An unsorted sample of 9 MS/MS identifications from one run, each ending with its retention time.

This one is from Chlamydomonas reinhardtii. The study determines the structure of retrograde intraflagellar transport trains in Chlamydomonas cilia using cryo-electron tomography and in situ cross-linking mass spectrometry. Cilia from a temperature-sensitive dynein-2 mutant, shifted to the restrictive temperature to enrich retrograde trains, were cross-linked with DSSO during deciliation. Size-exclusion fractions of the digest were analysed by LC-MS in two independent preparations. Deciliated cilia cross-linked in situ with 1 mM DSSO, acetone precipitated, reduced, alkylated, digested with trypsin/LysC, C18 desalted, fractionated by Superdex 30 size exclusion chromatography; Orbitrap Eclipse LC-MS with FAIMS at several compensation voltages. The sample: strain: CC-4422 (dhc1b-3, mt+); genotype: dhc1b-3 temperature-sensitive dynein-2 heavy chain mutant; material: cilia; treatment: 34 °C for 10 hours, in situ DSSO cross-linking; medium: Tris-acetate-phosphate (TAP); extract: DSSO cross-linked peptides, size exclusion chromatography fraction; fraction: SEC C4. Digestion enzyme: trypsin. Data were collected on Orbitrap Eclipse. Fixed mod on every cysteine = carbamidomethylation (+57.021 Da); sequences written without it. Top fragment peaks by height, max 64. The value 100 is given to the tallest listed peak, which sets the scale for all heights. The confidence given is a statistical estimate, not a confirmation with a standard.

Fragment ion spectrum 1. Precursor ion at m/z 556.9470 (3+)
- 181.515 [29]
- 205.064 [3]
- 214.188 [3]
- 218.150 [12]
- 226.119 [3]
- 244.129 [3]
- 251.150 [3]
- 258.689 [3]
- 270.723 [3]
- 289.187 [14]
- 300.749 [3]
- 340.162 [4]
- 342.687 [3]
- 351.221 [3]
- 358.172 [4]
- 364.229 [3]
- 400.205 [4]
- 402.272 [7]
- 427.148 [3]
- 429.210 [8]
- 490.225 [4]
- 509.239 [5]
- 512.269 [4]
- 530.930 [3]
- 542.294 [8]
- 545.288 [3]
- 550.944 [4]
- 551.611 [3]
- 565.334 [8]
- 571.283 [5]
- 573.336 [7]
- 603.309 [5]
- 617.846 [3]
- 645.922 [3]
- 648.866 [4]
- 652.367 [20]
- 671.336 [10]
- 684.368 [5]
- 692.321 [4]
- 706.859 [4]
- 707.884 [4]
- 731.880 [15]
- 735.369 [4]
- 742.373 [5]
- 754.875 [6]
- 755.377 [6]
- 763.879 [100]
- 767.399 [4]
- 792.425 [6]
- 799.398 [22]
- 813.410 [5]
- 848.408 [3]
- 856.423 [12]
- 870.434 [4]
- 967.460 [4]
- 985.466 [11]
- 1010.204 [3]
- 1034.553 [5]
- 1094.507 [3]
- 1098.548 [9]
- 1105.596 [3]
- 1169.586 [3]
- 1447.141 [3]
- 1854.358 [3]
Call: AAGGDKALEGM[+15.9949]SYIAAK
Confidence: 99%
Annotation:
205.06  internal-GM[+15.9949]
218.15  y2
244.13  internal-DK
289.19  y3
342.69  b8²⁺
358.17  internal-GGDK
400.21  y7²⁺
402.27  y4
509.24  b11²⁺
550.94  precursor-H2O³⁺
565.33  y5
571.28  b7
652.37  y6
684.37  b8
706.86  y13²⁺
731.88  y15-CH4SO²⁺
735.37  y14²⁺
754.88  y15-H2O²⁺
755.38  y15-H2O²⁺ isotope
763.88  y15²⁺
792.43  y8-CH4SO
799.40  y7
813.41  b9
856.42  y8
870.43  b10
967.46  y9-H2O
985.47  y9
1034.55  y10-CH4SO
1098.55  y10
1105.60  y11-CH4SO
1169.59  y11
RT: 34.2 min

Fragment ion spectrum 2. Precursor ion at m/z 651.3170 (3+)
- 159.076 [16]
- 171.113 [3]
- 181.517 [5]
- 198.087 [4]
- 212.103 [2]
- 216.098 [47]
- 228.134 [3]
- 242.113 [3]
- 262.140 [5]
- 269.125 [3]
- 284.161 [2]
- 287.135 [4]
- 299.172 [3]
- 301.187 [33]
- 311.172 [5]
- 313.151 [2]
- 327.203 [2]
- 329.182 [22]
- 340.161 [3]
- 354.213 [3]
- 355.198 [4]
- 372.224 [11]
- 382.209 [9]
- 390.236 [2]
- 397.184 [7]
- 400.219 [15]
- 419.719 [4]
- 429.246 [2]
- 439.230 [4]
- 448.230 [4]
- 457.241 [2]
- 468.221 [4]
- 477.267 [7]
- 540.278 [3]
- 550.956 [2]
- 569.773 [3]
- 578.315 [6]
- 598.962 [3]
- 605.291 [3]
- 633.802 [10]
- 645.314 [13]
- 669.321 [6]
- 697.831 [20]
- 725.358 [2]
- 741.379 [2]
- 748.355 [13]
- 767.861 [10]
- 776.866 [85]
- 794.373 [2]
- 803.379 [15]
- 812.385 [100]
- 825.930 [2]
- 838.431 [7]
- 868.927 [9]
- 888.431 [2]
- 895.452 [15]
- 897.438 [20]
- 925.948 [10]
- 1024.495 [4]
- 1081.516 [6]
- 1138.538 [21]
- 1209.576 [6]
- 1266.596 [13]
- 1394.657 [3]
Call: TGGLAGTGAGAGGEGPYTSKDK
Confidence: 99%
Annotation:
159.08  b2
171.11  internal-GL
198.09  b3-H2O
216.10  b3
228.13  internal-GGL
262.14  y2
287.14  internal-AGTG
299.17  internal-GGLA
301.19  a4
311.17  b4-H2O
329.18  b4
372.22  y3-H2O
382.21  b5-H2O
390.24  y3
400.22  b5
419.72  y7²⁺
429.25  a6
439.23  b6-H2O
448.23  y8²⁺
457.24  b6
477.27  y4
540.28  b7-H2O
569.77  y11²⁺
578.32  y5
605.29  y12²⁺
633.80  y13²⁺
645.31  precursor-H2O³⁺
669.32  y14²⁺
697.83  y15²⁺
725.36  b10-H2O
741.38  y6
748.36  y16²⁺
767.86  y17-H2O²⁺
776.87  y17²⁺
803.38  y18-H2O²⁺
812.39  y18²⁺
838.43  y7
868.93  y19²⁺
888.43  y20-H2O²⁺
895.45  y8
897.44  y20²⁺
925.95  y21²⁺
1024.50  y9
1081.52  y10
1138.54  y11
1209.58  y12
1266.60  y13
1394.66  y15
RT: 18.3 min

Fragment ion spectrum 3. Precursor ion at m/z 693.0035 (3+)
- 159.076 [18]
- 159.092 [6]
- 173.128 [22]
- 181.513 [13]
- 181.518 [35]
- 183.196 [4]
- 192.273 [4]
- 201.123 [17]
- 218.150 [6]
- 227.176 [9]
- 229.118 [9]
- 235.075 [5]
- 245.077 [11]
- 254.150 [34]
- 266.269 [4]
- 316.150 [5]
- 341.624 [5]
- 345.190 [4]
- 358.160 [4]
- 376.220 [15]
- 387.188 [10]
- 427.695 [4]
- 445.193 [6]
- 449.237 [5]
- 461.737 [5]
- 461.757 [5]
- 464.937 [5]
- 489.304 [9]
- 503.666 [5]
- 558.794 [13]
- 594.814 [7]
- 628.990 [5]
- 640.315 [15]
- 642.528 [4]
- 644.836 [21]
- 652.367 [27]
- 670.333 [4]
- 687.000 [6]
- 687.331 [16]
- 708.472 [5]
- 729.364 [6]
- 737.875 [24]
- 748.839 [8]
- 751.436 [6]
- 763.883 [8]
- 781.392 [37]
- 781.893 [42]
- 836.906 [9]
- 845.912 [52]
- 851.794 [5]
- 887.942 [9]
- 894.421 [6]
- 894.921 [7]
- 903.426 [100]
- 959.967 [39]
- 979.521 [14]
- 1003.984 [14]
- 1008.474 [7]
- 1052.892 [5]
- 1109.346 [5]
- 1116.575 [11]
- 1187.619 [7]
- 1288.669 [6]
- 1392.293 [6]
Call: ASLDESWTAHNNVYLGTAK
Confidence: 99%
Annotation:
159.08  b2
159.09  immonium W
201.12  y2-NH3
218.15  y2
229.12  internal-LD
245.08  internal-DE
254.15  b3-H2O
316.15  internal-SLD
358.16  internal-LDE
376.22  y4
387.19  b4
445.19  internal-SLDE
489.30  y5
558.79  y10²⁺
640.32  y17³⁺
644.84  y12²⁺
652.37  y6
687.00  precursor-H2O³⁺
687.33  precursor-NH3³⁺
729.36  y13-NH3²⁺
737.88  y13²⁺
751.44  y7
781.39  y14²⁺
781.89  y14²⁺ isotope
836.91  y15-H2O²⁺
845.91  y15²⁺
894.42  y16-H2O²⁺
894.92  y16-NH3²⁺
903.43  y16²⁺
959.97  y17²⁺
979.52  y9
1116.58  y10
1187.62  y11
1288.67  y12
RT: 41.7 min

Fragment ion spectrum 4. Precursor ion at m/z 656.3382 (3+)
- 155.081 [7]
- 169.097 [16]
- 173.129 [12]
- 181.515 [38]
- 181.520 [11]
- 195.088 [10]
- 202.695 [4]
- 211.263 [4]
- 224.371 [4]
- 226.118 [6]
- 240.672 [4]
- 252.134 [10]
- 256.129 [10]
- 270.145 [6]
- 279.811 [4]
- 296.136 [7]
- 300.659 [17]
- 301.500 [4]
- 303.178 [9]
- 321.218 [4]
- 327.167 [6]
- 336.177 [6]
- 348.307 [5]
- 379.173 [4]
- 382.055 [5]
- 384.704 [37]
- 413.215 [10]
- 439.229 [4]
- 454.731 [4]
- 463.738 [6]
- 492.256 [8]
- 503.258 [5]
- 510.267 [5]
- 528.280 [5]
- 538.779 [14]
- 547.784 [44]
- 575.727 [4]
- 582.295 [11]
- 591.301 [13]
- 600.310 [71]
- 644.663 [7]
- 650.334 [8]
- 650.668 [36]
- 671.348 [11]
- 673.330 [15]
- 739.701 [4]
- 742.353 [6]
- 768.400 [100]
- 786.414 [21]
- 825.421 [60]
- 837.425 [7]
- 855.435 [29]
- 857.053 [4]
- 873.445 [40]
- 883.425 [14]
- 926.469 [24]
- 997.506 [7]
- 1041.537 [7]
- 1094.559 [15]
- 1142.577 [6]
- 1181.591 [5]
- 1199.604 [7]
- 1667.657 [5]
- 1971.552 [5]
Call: GHTTLYLSPATGPAPAEQR
Confidence: 99%
Annotation:
155.08  internal-GP
169.10  internal-PA
195.09  b2
226.12  internal-GPA
252.13  y4²⁺
256.13  internal-SPA
270.15  internal-PAT
296.14  b3
300.66  y5²⁺
303.18  y2
327.17  internal-PATG
336.18  y6²⁺
379.17  b4-H2O
384.70  y7²⁺
413.22  y8²⁺
454.73  y9-H2O²⁺
463.74  y9²⁺
492.26  b5-H2O
503.26  y4
510.27  b5
538.78  y11-H2O²⁺
547.78  y11²⁺
582.30  y5-H2O
591.30  y12²⁺
600.31  y5
650.33  precursor-H2O³⁺
650.67  precursor-NH3³⁺
671.35  y6
673.33  b6
768.40  y7
786.41  b7
825.42  y8
855.44  b8-H2O
873.45  b8
926.47  y9
997.51  y10
1041.54  b10
1094.56  y11
1142.58  b11
1181.59  y12
1199.60  b12
RT: 29.9 min

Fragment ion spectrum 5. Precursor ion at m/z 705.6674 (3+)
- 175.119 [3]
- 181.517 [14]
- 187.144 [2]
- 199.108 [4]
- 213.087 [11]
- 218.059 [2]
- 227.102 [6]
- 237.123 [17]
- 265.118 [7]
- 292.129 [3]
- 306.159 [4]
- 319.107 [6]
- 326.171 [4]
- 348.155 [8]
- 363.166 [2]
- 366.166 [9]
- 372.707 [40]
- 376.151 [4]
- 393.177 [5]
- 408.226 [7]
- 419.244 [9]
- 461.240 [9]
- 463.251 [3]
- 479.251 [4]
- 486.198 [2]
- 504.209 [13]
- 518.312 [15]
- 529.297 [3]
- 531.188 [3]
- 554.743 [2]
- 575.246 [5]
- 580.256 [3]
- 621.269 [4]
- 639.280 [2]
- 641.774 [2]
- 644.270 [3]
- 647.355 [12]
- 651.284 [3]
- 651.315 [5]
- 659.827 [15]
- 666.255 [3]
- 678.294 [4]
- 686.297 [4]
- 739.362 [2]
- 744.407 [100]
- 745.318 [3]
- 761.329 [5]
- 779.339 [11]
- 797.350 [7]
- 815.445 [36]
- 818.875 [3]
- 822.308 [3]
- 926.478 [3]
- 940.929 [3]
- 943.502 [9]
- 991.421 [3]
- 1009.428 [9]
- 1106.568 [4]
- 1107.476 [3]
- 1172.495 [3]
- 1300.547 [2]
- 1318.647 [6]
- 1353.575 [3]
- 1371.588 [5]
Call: TYTICGTPDYQAPEVIMR
Confidence: 99%
Annotation:
175.12  y1
199.11  internal-TP
213.09  internal-PD
218.06  internal-CG
227.10  internal-PE
237.12  a2
265.12  b2
292.13  internal-YQ
306.16  y2
319.11  internal-CGT
326.17  internal-PEV
348.16  b3-H2O
363.17  internal-YQA
366.17  b3
372.71  y6²⁺
376.15  internal-PDY
408.23  y7²⁺
419.24  y3
461.24  b4-H2O
463.25  y8-H2O²⁺
479.25  b4
504.21  internal-PDYQ
518.31  y4
575.25  internal-PDYQA
621.27  b5-H2O
639.28  b5
647.36  y5
651.32  y11-NH3²⁺
659.83  y11²⁺
678.29  b6-H2O
744.41  y6
779.34  b7-H2O
797.35  b7
815.45  y7
818.88  y14²⁺
926.48  y8-NH3
943.50  y8
991.42  b9-H2O
1009.43  b9
1106.57  y9
1172.50  b10
1300.55  b11
1318.65  y11
1353.58  b12-H2O
1371.59  b12
RT: 56.3 min

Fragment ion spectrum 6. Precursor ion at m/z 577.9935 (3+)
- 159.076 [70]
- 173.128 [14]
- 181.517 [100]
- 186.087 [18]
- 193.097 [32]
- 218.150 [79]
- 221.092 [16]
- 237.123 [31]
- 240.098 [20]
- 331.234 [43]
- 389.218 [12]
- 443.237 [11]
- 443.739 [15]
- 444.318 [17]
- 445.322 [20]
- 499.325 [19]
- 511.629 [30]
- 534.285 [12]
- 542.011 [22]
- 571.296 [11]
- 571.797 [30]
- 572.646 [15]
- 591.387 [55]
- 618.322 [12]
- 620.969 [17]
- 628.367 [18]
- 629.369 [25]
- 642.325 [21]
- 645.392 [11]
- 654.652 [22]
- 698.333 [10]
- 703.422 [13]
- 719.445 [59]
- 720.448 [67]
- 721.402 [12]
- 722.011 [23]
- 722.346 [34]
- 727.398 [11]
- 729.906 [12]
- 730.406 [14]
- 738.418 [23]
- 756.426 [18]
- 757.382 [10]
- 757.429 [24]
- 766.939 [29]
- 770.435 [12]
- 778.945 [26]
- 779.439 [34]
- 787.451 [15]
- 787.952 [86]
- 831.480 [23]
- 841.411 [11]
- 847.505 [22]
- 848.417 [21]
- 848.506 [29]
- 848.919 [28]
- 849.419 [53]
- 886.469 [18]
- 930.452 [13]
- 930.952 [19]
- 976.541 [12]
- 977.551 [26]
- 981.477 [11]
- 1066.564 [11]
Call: SAVKLEQEQQFLIAK
Confidence: 99%
Annotation:
159.08  b2
218.15  y2
331.23  y3
389.22  internal-QFL
443.24  b8²⁺
444.32  y4
499.33  b5
571.30  b10²⁺
591.39  y5
628.37  b6
719.45  y6
738.42  b7-H2O
756.43  b7
778.95  y13-NH3²⁺
787.45  y13²⁺
847.51  y7
976.54  y8
RT: 38.1 min

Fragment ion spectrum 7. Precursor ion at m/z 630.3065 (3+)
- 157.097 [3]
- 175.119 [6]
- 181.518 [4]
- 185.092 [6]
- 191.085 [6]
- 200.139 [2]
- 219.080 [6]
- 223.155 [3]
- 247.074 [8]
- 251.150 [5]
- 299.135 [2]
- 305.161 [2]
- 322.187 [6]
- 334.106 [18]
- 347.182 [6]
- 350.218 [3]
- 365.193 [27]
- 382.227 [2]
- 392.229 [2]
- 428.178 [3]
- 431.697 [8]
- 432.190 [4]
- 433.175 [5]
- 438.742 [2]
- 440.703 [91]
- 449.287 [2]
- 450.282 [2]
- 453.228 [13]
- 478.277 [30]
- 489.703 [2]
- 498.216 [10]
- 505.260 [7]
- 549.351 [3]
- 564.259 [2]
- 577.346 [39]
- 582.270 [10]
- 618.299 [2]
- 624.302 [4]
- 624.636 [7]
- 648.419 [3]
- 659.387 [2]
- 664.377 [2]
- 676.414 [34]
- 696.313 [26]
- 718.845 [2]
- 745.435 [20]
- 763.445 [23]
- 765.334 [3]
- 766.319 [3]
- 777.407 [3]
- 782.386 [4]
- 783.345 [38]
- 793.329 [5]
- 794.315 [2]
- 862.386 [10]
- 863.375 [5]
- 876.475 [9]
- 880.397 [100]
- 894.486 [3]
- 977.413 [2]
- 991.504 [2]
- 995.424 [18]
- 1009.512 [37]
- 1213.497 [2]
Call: NLHIVVSMDPSNEMFR
Confidence: 99%
Annotation:
157.10  internal-PS-CO
175.12  y1
185.09  internal-PS
191.09  internal-SM-CO
200.14  a2
219.08  internal-SM
223.16  internal-LH-CO
247.07  internal-MD
251.15  internal-LH
299.14  internal-PSN
305.16  y2-NH3
322.19  y2
334.11  internal-SMD
347.18  b3-H2O
350.22  internal-HIV
365.19  b3
382.23  b7²⁺
428.18  internal-PSNE
431.70  y7-H2O²⁺
432.19  y7-NH3²⁺
433.18  internal-VSMD
438.74  b8-H2O²⁺
440.70  y7²⁺
449.29  internal-HIVV
450.28  a4
453.23  y3
478.28  b4
489.70  y8-NH3²⁺
498.22  y8²⁺
505.26  b9²⁺
549.35  a5
564.26  y4-H2O
577.35  b5
582.27  y4
624.30  precursor-H2O³⁺
624.64  precursor-NH3³⁺
648.42  a6
659.39  b6-NH3
676.41  b6
696.31  y5
718.85  b13²⁺
745.44  b7-H2O
763.45  b7
765.33  y6-H2O
766.32  y6-NH3
783.35  y6
862.39  y7-H2O
863.38  y7-NH3
876.48  b8-H2O
880.40  y7
894.49  b8
977.41  y8-H2O
991.50  b9-H2O
995.42  y8
1009.51  b9
1213.50  y10
RT: 55.8 min

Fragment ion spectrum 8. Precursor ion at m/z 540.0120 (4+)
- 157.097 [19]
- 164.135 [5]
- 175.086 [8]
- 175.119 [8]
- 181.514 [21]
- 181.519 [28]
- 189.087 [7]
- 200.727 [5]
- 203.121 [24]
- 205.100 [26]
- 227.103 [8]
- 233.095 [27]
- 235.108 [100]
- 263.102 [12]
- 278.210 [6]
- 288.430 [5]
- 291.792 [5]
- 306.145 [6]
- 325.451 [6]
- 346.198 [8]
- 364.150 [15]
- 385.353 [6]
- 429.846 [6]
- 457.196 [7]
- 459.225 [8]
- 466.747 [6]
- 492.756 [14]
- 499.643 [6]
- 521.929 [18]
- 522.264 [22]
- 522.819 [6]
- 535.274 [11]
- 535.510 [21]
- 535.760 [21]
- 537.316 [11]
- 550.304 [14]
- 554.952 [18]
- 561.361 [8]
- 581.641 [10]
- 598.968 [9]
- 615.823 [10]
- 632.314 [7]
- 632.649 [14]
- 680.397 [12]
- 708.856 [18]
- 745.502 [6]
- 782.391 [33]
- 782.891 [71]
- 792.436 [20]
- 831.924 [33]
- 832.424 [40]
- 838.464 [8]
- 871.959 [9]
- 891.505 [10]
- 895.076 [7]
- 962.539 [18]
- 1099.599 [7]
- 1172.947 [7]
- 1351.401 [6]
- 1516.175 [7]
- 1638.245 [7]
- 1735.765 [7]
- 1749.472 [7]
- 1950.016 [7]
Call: DFTMVFDAMHAVTGPYAKR
Confidence: 99%
Annotation:
175.12  y1
205.10  internal-TM-CO
233.10  internal-TM
235.11  a2
263.10  b2
346.20  y6²⁺
364.15  b3
521.93  y14³⁺
522.26  y14³⁺ isotope
535.51  precursor-H2O⁴⁺
535.76  precursor-NH3⁴⁺
537.32  y4
550.30  y10²⁺
554.95  y15³⁺
615.82  y11²⁺
632.31  y17³⁺
632.65  y17³⁺ isotope
708.86  y13²⁺
782.39  y14²⁺
792.44  y7
831.92  y15²⁺
832.42  y15²⁺ isotope
891.51  y8
962.54  y9
1099.60  y10
RT: 70.6 min

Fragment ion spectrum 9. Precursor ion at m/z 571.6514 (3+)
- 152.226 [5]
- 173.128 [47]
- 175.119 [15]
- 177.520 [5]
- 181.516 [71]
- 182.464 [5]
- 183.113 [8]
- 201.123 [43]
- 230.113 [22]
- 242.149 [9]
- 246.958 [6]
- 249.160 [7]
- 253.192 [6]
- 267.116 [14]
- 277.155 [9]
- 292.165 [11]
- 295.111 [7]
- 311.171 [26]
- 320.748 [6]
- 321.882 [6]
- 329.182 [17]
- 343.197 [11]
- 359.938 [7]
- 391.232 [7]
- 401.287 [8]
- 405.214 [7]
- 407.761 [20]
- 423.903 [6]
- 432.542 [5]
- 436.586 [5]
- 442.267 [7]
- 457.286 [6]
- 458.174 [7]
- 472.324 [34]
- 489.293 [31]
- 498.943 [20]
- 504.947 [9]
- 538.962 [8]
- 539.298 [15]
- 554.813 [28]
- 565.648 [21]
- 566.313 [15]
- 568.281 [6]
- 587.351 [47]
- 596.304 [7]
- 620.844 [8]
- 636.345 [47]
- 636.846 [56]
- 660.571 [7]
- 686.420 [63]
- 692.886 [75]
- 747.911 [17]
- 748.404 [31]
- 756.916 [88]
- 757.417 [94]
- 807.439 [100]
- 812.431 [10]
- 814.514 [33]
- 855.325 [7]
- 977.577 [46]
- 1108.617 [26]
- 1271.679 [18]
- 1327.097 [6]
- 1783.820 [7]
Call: VTQLYMYKVDALLR
Confidence: 99%
Annotation:
173.13  a2
175.12  y1
183.11  b2-H2O
201.12  b2
230.11  internal-TQ
242.15  internal-QL
249.16  internal-LY-CO
267.12  internal-YM-CO
277.16  internal-LY
292.17  internal-YK
295.11  internal-YM
311.17  b3-H2O
329.18  b3
343.20  internal-TQL
391.23  internal-YKV
401.29  y3
405.21  internal-QLY
407.76  y7²⁺
442.27  b4
458.17  internal-YMY
472.32  y4
489.29  y8²⁺
504.95  y12³⁺
554.81  y9²⁺
565.65  precursor-H2O³⁺
587.35  y5
636.35  y10²⁺
636.85  y10²⁺ isotope
686.42  y6
692.89  y11²⁺
747.91  y12-H2O²⁺
748.40  y12-NH3²⁺
756.92  y12²⁺
757.42  y12²⁺ isotope
807.44  y13²⁺
814.51  y7
977.58  y8
1108.62  y9
1271.68  y10
RT: 55.9 min